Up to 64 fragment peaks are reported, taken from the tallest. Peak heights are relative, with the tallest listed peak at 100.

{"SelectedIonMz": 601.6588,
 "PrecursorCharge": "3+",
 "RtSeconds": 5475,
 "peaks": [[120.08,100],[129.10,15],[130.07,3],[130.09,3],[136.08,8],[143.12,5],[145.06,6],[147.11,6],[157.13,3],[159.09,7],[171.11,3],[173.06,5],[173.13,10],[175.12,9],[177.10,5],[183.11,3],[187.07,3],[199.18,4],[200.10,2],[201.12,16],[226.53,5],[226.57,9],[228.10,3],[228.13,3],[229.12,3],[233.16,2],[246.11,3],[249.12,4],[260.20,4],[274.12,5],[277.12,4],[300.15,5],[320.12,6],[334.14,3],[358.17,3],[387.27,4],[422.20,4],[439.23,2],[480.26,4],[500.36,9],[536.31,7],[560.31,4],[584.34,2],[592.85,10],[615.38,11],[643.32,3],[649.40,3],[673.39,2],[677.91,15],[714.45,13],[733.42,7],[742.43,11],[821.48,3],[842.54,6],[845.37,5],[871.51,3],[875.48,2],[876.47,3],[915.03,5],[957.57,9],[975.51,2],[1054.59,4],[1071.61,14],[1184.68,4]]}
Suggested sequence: DGFEGLLNDKVDILVR, probability 0.99
Modifications: none; Monoisotopic mass: 1801.9574 Da; Bonds covered: 13 of 15; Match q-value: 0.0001; Protein match: 6-phosphofructokinase (Ferpe_1765, H9UE75); Location: 39-54; Organism: Fervidobacterium pennivorans; Order not fixed by the main ion series: D1-G2, L14-V15
Annotation: {"imm(F)": 120.08, "int. GL-CO": 143.12, "a2": 145.06, "int. GL": 171.11, "b2": 173.06, "y1": 175.12, "int. EG": 187.07, "int. DI-CO": 201.12, "int. LN": 228.13, "int. DI": 229.12, "int. FE-CO": 249.12, "int. FE": 277.12, "int. EGL": 300.15, "b3": 320.12, "int. GFE": 334.14, "int. NDK": 358.17, "y3": 387.27, "y4": 500.36, "y9²⁺": 536.31, "y10-NH3²⁺": 584.34, "y10²⁺": 592.85, "y5": 615.38, "y11²⁺": 649.40, "y12²⁺": 677.91, "y6": 714.45, "y13-H2O²⁺": 733.42, "y13²⁺": 742.43, "y7": 842.54, "y8": 957.57, "y9-NH3": 1054.59, "y9": 1071.61}

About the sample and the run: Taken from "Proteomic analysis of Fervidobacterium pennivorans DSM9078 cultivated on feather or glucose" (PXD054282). This one is from Fervidobacterium pennivorans DSM 9078. Recorded for this sample: strain: DSM 9078; genome: CP003260. Digestion of the proteins employed trypsin. Acquired on Orbitrap Exploris 480.